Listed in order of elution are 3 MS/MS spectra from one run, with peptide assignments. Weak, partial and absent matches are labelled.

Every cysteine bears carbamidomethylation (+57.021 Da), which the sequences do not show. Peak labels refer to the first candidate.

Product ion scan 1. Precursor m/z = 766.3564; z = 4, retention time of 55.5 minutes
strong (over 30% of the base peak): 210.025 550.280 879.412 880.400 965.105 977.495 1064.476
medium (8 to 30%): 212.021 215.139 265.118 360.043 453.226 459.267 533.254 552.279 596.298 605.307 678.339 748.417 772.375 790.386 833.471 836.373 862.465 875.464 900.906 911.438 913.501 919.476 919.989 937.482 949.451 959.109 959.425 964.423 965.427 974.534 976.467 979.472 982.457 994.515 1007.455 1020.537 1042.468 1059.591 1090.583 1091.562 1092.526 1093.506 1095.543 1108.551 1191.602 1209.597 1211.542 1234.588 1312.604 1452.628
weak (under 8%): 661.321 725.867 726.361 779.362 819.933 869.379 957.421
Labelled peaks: y3 at 453.226, y4-NH3 at 533.254, y4 at 550.280, y5-NH3 at 661.321, y5 at 678.339, y7 at 880.400, b8 at 949.451, y8 at 979.472, b18^2 at 1042.468, y9 at 1093.506, b11 at 1234.588, y12 at 1452.628
Sequence: AVYECLRGGLDFTKDDENVN[Deamidated]SQPFMR
Confidence in the match: 80%
Could also be: AVYECLRGGLDFTKDDENVNSQPFMR as its M+1 isotope, probability 5%; other, probability 15%
The extra dalton could be deamidation or an isotope peak.
Species: Arabidopsis thaliana; Neutral mass: 3061.396 Da

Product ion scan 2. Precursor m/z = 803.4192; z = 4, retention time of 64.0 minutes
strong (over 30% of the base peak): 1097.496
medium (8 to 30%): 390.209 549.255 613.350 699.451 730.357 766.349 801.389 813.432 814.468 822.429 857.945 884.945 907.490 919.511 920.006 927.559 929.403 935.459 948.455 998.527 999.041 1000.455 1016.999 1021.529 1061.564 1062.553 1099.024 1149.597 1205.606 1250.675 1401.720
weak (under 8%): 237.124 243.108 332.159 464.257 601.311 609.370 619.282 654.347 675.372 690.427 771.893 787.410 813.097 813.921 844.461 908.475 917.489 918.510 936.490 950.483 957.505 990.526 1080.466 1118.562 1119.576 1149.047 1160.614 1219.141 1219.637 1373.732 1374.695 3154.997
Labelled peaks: int(PAY) at 332.159, y3 at 390.209, y9^2 at 549.255, b5 at 601.311, int(PVKNAV) at 609.370, y5 at 619.282, b6 at 730.357, y6 at 766.349, b7 at 801.389, b15-H2O^2 at 813.432, b15-NH3^2 at 813.921, b15^2 at 822.429, b16^2 at 857.945, b17^2 at 907.490, y7 at 929.403, b8 at 948.455, b19-H2O^2 at 998.527, b19-NH3^2 at 999.041, y8 at 1000.455, b9 at 1061.564, y9-NH3 at 1080.466, y9 at 1097.496, b10 at 1118.562, b11 at 1205.606, a13 at 1373.732, b13 at 1401.720
Sequence: MREIAEAFLGSPVKNAVVTVPAYFNDSQR as its M+1 isotope
Confidence in the match: 99%
Could also be: nothing close
Matched intensity: 55%; Neutral mass: 3209.648 Da (M+1 peak)

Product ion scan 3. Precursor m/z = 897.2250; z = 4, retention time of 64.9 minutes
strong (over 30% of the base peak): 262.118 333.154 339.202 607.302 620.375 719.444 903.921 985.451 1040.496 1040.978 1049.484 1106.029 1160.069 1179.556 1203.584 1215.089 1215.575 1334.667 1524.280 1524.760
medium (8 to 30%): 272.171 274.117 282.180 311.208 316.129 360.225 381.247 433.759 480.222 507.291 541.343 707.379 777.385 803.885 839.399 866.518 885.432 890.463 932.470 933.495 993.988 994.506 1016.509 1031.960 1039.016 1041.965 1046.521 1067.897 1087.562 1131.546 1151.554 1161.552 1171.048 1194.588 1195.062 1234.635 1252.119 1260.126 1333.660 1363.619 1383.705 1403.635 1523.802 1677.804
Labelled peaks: y12-NH3^2 at 707.379, y18^2 at 1039.016, y21-NH3^2 at 1151.554, y21^2 at 1160.069, y22-H2O^2 at 1194.588, y22-NH3^2 at 1195.062, y22^2 at 1203.584, y23^2 at 1260.126, y24^2 at 1333.660
Sequence: TVPAAVPAIVFLSGGQSEEEATRNLNAMNQLKTK as its M+1 isotope
Confidence in the match: 60%
Could also be: other, probability 40%
Neutral mass: 3584.871 Da (M+1 peak)

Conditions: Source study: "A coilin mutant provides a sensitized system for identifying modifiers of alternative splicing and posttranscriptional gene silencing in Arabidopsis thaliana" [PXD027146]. The material is from Arabidopsis thaliana. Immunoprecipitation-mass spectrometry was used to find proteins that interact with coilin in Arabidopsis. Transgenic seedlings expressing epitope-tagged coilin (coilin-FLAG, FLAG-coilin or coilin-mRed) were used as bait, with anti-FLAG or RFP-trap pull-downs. Conditions of this sample: strain: Col-0; material: seedlings; time: 2 weeks old. Proteins were proteolysed with trypsin. Instrument: Q Exactive (fragmentation by HCD).